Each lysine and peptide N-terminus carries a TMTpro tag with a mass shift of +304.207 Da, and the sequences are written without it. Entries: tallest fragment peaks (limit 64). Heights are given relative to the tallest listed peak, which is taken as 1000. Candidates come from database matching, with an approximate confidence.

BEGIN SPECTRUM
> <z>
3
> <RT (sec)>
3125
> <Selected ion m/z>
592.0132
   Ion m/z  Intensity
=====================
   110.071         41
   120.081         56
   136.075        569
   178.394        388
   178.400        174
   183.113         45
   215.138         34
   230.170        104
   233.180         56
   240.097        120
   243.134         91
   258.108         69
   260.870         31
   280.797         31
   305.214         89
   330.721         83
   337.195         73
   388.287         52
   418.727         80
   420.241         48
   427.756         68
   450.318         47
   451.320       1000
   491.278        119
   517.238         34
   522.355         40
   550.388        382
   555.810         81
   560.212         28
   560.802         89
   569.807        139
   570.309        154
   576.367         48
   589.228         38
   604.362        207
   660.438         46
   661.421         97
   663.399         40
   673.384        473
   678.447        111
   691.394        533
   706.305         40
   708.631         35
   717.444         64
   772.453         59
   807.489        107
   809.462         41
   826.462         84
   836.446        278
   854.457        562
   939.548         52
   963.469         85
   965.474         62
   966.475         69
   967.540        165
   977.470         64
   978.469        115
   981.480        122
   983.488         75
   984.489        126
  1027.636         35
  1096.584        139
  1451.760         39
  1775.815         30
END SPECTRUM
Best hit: DALSYLEQVK (0.99)
PTMs: only the fixed ones; Elemental formula: C68[13C]14H134N14[15N]4O24; Monoisotopic mass: 1773.0169 Da; Error: +0.5 ppm; Backbone bonds with an ion: 9 of 9; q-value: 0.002; Protein: Transcriptional regulatory protein SIN3 (SIN3, P22579); Protein positions: 223-232; Species: Saccharomyces cerevisiae; Measured neutral mass: 1773.018 Da
Assigned peaks: y1 at 451.32; y2 at 550.39; y3 at 678.45; y4 at 807.49; b1 at 420.24; b2 at 491.28; b3 at 604.36; b4 at 691.39; b5 at 854.46; b6 at 967.54; b7 at 1096.58; y3-H2O at 660.44; y3-NH3 at 661.42; b4-H2O at 673.38; b5-H2O at 836.45; a3 at 576.37; a4 at 663.40; a5 at 826.46; a6 at 939.55; int. LE-CO at 215.14; int. EQ-H2O at 240.10; int. LE at 243.13; int. EQ at 258.11; immonium Y at 136.08; whole tag at 305.21

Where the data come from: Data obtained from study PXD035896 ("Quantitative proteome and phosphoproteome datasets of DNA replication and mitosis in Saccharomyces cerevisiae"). The sample analysed here came from Saccharomyces cerevisiae. Sample conditions: strain: W303; material: cells; genotype: wild type; medium: YEPD (yeast extract, peptone, glucose); method: TMT isobaric labelling. Digested with trypsin. MS2 fragmentation method: HCD.